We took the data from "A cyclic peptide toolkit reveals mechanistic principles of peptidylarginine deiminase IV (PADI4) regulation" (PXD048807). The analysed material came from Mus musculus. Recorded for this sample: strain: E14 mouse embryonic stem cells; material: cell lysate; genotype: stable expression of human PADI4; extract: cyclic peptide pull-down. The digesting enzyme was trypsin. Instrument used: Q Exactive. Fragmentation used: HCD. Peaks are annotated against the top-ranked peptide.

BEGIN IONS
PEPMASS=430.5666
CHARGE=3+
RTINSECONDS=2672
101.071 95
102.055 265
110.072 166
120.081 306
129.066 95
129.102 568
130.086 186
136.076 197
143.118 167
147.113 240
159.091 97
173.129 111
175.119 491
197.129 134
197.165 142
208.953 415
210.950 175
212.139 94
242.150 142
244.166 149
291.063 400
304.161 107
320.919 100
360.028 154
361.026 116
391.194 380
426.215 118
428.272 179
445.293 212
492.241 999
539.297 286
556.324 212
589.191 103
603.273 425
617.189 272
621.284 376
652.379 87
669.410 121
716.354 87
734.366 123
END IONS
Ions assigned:
m/z 175.119: y(1) +R
m/z 304.161: y(2) +E
m/z 391.194: y(3) +S
m/z 492.241: y(4) +T
m/z 621.284: y(5) +E
m/z 734.366: y(6) +L
m/z 556.324: b(4)
m/z 669.410: b(5) +L
m/z 603.273: y(5)-H2O
m/z 716.354: y(6)-H2O
m/z 539.297: b(4)-NH3
m/z 652.379: b(5)-NH3
m/z 242.150: internal LQ
m/z 101.071: imm. Q
m/z 102.055: imm. E
m/z 159.091: imm. W
Suggested sequence: KWLQLETSER (99%)
Mods: none; Chemical formula: C57H92N16O18; Theoretical neutral mass: 1288.6776 Da; Mass error: +0.3 ppm; Bond coverage: 6 of 9; Protein match: Protein Jumonji (Jarid2, Q62315); Protein positions: 1126-1135; Precursor neutral mass: 1288.678 Da; Residues whose order the peaks leave open: K1-Q4